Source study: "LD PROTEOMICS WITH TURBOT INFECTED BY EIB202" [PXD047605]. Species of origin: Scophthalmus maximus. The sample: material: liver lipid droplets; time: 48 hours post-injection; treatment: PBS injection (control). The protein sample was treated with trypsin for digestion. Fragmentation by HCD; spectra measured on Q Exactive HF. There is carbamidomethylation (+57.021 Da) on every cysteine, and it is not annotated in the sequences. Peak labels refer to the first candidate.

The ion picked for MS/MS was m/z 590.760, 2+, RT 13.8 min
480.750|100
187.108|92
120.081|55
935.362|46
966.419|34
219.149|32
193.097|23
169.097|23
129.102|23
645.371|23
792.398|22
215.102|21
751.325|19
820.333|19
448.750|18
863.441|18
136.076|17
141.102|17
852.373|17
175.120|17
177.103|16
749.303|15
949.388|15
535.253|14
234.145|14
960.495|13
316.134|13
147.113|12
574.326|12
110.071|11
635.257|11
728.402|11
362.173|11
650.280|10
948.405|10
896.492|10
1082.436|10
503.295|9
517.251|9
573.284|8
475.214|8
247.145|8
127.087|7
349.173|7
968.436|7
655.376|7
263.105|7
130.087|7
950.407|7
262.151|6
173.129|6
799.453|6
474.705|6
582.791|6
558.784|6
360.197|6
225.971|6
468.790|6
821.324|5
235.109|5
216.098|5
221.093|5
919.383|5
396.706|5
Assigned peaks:
147.113,y1 +K
234.145,y2 +S
349.173,y3 +D
535.253,y4 +W
650.280,y5 +D
751.325,y6 +T
852.373,y7 +T
966.419,y8 +N
215.102,b2 +DV
129.102,y1-18
130.087,y1-17
948.405,y8-18
949.388,y8-17
474.705,y8-18^2
187.108,a2
Peptide: DVNTTDWDSK
Confidence: 0.99
Elemental formula: C49H73N13O21 | Calculated mass: 1179.5044 Da | Explained intensity: 30%